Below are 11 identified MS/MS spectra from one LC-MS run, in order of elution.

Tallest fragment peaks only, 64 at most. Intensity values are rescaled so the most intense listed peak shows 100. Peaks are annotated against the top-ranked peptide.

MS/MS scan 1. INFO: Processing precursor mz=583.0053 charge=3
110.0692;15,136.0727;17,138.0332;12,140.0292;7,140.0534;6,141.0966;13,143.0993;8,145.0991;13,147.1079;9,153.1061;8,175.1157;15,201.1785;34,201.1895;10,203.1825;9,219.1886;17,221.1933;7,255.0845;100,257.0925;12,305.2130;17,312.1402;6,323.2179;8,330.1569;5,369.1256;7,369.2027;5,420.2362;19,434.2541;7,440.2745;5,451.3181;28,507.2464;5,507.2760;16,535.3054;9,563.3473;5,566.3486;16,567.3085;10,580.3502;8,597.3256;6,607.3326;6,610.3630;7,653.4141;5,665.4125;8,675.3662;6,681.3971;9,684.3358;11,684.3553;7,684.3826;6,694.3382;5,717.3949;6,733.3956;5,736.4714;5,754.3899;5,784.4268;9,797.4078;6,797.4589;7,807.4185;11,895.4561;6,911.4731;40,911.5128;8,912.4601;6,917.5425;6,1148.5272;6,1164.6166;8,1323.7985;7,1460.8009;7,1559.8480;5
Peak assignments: 451.3181 [y1]; 305.2130 [tag ion]; 566.3486 [y2]; 535.3054 [b2]; 665.4125 [y3]; 434.2541 [b1]
Candidate sequences:
  (+304.21)-ETISVTFVDK(+304.21) (90%)
Mods: an iTRAQ 8-plex tag on the N-terminus and an iTRAQ 8-plex tag on K10
Intensity explained: 12%
Bond coverage: 5 of 9
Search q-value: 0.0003

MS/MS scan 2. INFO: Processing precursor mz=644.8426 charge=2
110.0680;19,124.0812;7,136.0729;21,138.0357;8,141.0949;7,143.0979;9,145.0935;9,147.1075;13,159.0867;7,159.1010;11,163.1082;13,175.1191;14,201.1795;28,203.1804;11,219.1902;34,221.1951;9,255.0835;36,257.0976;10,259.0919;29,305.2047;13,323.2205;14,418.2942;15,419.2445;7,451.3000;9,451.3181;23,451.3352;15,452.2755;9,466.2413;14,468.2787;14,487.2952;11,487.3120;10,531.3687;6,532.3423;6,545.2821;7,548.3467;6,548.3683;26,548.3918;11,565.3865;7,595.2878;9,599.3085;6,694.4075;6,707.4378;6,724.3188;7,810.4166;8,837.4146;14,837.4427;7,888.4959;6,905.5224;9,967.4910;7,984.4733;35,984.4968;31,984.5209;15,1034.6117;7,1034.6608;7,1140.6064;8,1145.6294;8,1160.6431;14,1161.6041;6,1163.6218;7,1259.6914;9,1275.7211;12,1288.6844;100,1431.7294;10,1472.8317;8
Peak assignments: 1288.6844 [p]; 466.2413 [y4]; 837.4146 [y7]; 175.1191 [y1]; 595.2878 [y5]; 452.2755 [b1]; 967.4910 [b6]; 724.3188 [y6]; 694.4075 [b3]
Candidate sequences:
  (+304.21)-FIEESGFR (90%)
Mods: an iTRAQ 8-plex tag on the N-terminus
Intensity explained: 21%
Bond coverage: 6 of 7
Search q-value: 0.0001

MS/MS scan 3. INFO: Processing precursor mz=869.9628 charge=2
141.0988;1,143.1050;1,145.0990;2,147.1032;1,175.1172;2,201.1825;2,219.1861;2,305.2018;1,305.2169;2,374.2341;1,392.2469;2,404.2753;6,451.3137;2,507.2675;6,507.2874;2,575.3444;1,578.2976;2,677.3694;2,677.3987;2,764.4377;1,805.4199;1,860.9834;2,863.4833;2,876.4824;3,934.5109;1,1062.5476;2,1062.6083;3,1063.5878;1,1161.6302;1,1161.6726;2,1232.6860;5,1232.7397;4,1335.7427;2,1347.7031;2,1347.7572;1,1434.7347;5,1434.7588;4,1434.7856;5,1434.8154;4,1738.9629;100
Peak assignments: 507.2675 [b2]; 1232.6860 [y12]; 876.4824 [y8]; 175.1172 [y1]; 860.9834 [p-H2O++]; 677.3694 [b4]; 578.2976 [b3]; 392.2469 [b1]; 1347.7031 [y13]; 863.4833 [b6]; 1161.6302 [y11]; 934.5109 [b7]; 805.4199 [y7]; 575.3444 [y5]
Candidate sequences:
  (+304.21)-SDAVSVAETSSILR (99%)
Mods: an iTRAQ 8-plex tag on the N-terminus
Intensity explained: 17%
Bond coverage: 8 of 13
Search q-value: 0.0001

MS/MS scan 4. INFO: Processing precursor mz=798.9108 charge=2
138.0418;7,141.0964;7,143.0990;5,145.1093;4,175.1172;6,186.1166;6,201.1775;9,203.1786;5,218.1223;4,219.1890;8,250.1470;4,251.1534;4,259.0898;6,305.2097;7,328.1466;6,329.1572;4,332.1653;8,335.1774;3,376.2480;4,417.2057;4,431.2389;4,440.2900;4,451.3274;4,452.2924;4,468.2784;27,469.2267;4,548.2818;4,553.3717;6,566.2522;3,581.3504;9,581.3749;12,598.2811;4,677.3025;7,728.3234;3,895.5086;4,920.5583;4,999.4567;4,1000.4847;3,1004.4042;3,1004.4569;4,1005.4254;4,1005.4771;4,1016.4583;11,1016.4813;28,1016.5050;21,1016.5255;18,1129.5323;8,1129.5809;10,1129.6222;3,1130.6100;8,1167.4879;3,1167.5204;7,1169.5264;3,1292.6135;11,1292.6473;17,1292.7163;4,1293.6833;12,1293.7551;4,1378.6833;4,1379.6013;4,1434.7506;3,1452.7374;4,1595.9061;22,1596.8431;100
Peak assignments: 1596.8431 [p]; 1016.4813 [y8]; 468.2784 [b1]; 1129.5809 [y9]; 581.3504 [b2]; 305.2097 [tag ion]; 677.3025 [y5]; 175.1172 [y1]; 553.3717 [a2]; 999.4567 [y8-NH3]
Candidate sequences:
  (+304.21)-YIPLEEMQNR (90%)
Mods: an iTRAQ 8-plex tag on the N-terminus
Intensity explained: 38%
Bond coverage: 4 of 9
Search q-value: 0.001

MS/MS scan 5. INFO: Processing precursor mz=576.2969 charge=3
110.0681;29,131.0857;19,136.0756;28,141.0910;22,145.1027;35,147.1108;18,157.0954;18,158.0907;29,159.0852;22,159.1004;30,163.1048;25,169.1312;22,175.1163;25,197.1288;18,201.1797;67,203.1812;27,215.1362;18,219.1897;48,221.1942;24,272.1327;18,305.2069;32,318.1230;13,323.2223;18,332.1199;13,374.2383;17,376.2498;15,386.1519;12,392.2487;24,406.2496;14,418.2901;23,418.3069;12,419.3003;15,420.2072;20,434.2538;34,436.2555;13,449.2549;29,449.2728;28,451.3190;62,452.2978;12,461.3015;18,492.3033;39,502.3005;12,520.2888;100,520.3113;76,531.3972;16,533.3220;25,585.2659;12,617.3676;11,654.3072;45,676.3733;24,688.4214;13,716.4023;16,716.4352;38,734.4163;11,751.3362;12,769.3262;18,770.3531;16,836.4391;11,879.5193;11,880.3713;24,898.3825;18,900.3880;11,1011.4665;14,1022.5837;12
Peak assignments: 520.3113 [b3]; 654.3072 [y5]; 492.3033 [a3]; 716.4352 [b5]; 158.0907 [y1-NH3]; 449.2728 [b2]; 175.1163 [y1]; 392.2487 [b1]; 880.3713 [y7-H2O]; 420.2072 [y3]; 272.1327 [y2-NH3]; 769.3262 [y6]; 898.3825 [y7]; 1011.4665 [y8]; 751.3362 [y6-H2O]; 502.3005 [b3-H2O]; 617.3676 [b4]
Candidate sequences:
  (+304.21)-SGAPVLEDSFMNR (99%)
Mods: an iTRAQ 8-plex tag on the N-terminus
Intensity explained: 29%
Bond coverage: 10 of 12
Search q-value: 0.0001

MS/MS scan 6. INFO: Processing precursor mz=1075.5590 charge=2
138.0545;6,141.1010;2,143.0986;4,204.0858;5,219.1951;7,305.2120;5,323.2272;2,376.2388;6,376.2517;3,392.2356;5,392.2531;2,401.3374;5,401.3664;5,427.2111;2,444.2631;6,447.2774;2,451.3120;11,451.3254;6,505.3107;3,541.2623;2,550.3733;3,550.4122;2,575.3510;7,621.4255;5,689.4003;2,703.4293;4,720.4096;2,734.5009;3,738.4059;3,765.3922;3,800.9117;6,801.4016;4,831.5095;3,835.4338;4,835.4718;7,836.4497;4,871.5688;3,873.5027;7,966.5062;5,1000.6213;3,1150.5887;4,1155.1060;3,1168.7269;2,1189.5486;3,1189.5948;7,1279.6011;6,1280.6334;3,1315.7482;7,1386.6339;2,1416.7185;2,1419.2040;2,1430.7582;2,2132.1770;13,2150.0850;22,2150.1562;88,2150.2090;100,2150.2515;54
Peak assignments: 451.3120 [y1]; 1315.7482 [y8]; 1279.6011 [b8]; 800.9117 [b11++]; 621.4255 [y3]; 305.2120 [tag ion]; 1150.5887 [b7]; 835.4338 [b5]; 1000.6213 [y6]; 765.3922 [b10++]; 734.5009 [y4]; 871.5688 [y5]; 1430.7582 [y9]; 720.4096 [b4]
Candidate sequences:
  (+304.21)-SLTNDWEEHLAVK(+304.21) (90%)
Mods: an iTRAQ 8-plex tag on the N-terminus and an iTRAQ 8-plex tag on K13
Intensity explained: 13%
Bond coverage: 8 of 12
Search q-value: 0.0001

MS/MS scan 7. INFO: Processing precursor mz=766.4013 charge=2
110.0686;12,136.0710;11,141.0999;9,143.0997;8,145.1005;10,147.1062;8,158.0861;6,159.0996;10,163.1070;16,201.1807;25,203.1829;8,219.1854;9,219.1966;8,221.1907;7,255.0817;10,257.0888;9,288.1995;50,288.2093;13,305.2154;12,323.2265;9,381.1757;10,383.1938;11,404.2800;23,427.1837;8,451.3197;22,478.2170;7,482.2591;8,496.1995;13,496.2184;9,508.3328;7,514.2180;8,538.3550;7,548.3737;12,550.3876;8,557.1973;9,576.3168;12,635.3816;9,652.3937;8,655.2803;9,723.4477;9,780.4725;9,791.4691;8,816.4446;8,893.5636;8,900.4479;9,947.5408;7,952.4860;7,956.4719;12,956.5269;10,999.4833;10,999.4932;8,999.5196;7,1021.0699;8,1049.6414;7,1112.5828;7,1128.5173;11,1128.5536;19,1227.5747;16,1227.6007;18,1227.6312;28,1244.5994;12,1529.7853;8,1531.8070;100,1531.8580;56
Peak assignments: 288.1995 [y2]; 404.2800 [b1]; 1227.5747 [b8-NH3]; 1244.5994 [b8]; 956.4719 [y7]; 576.3168 [b3]; 1128.5173 [y9]
Candidate sequences:
  (+304.21)-VGDINYYDIR (90%)
Mods: an iTRAQ 8-plex tag on the N-terminus
Intensity explained: 16%
Bond coverage: 3 of 9
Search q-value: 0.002

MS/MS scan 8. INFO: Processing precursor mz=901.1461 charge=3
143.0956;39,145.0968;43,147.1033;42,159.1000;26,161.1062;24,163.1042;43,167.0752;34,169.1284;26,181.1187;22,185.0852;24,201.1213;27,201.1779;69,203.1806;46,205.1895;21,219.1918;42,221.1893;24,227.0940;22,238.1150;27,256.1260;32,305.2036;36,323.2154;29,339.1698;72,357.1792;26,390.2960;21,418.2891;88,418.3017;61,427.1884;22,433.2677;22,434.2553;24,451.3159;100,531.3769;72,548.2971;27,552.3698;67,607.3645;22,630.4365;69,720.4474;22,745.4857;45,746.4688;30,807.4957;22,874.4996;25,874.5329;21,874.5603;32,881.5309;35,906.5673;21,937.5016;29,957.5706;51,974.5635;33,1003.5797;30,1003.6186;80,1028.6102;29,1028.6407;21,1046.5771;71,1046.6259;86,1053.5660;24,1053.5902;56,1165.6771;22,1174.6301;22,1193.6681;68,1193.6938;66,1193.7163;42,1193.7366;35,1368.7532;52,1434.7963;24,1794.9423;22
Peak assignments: 451.3159 [y1]; 1046.6259 [b7]; 531.3769 [b2]; 1193.6681 [b8]; 552.3698 [y2]; 418.3017 [b1]; 957.5706 [b6-H2O]; 745.4857 [b4]; 881.5309 [y5]; 1028.6102 [b7-H2O]; 357.1792 [int(PSAT)]; 1053.5660 [y7]; 390.2960 [a1]; 874.5329 [b5]
Candidate sequences:
  (+304.21)-ILVDETAFPSATVGDSEITK(+304.21) (90%)
Mods: an iTRAQ 8-plex tag on the N-terminus and an iTRAQ 8-plex tag on K20
Intensity explained: 28%
Bond coverage: 10 of 19
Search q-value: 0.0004

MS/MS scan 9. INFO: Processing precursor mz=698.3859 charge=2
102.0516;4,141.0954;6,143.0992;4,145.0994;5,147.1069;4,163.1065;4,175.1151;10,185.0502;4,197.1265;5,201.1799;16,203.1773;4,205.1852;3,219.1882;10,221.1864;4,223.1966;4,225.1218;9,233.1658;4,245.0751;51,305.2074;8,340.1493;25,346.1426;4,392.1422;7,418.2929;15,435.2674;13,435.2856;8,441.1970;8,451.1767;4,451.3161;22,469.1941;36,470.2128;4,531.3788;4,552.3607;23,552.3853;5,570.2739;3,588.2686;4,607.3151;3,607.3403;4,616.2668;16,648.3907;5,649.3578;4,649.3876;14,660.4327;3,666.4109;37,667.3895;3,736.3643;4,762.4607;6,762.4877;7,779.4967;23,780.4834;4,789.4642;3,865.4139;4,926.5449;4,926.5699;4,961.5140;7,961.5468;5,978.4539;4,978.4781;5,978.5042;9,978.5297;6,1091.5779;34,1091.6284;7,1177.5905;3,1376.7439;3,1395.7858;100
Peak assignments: 418.2929 [b1]; 435.2674 [y3]; 961.5140 [b6]; 978.4781 [y8]; 736.3643 [y6]; 865.4139 [y7]; 531.3788 [b2]; 660.4327 [b3]; 607.3151 [y5]; 789.4642 [b4]
Candidate sequences:
  (+304.21)-LLEEGDFLR (90%)
Mods: an iTRAQ 8-plex tag on the N-terminus
Intensity explained: 9%
Bond coverage: 5 of 8
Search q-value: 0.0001

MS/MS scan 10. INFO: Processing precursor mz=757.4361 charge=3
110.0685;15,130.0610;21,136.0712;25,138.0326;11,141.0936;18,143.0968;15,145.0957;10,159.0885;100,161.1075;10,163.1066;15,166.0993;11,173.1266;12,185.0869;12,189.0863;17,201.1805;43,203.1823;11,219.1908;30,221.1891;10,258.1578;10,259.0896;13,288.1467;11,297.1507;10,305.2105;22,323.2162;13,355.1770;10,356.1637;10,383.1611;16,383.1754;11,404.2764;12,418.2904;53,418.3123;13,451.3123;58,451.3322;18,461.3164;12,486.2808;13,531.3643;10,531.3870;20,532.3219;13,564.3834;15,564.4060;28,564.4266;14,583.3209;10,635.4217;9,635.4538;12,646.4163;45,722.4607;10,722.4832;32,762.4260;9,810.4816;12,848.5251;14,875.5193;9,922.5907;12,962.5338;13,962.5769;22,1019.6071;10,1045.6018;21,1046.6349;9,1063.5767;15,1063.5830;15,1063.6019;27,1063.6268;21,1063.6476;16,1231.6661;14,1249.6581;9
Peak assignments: 159.0885 [W immonium]; 451.3123 [y1]; 418.2904 [b1]; 646.4163 [b3]; 564.4060 [y2]; 1063.6019 [b7]; 305.2105 [tag ion]; 1045.6018 [b7-H2O]; 531.3870 [b2]; 1231.6661 [b8-H2O]; 962.5338 [b6]; 922.5907 [y6]; 722.4607 [y4]; 1249.6581 [b8]; 762.4260 [y11++]; 635.4217 [y3]
Candidate sequences:
  (+304.21)-LIDTTNTWVSLSAIK(+304.21) (99%)
Mods: an iTRAQ 8-plex tag on the N-terminus and an iTRAQ 8-plex tag on K15
Intensity explained: 39%
Bond coverage: 12 of 14
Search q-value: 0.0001

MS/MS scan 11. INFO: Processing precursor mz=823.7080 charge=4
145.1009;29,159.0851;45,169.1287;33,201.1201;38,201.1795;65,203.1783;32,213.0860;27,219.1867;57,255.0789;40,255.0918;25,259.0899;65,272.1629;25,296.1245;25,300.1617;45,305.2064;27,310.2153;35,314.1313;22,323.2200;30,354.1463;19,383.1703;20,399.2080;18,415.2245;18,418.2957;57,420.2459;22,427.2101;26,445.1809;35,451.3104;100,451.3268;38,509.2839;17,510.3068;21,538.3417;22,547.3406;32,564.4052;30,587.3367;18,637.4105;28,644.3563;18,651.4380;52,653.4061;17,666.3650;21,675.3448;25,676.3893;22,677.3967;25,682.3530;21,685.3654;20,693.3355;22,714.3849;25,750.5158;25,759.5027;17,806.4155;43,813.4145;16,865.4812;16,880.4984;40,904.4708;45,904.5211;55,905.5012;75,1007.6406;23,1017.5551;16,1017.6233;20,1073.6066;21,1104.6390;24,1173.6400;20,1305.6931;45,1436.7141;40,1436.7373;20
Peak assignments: 451.3104 [y1]; 418.2957 [b1]; 651.4380 [y3]; 1305.6931 [b9]; 1436.7141 [b10]; 310.2153 [int(LPV)]; 547.3406 [b2]; 564.4052 [y2]; 750.5158 [y4]; 272.1629 [int(TIG)]; 1007.6406 [y7]; 676.3893 [b3]; 1173.6400 [b8-H2O]
Candidate sequences:
  (+304.21)-LEELDLSSNMLPVLPDTIGSLVSLK(+304.21) (90%)
Mods: an iTRAQ 8-plex tag on the N-terminus and an iTRAQ 8-plex tag on K25
Intensity explained: 25%
Bond coverage: 10 of 24
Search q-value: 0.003

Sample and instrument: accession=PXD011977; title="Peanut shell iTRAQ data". Origin (species): Arachis hypogaea. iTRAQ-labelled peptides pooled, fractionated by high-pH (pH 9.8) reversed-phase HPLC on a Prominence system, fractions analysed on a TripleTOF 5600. Recorded for this sample: run type: fraction series; material: shell; extract: high-pH reversed-phase peptide fraction; itraq channels: mixed treatment conditions. Peptides were produced with trypsin as the protease. Recorded on TripleTOF 5600.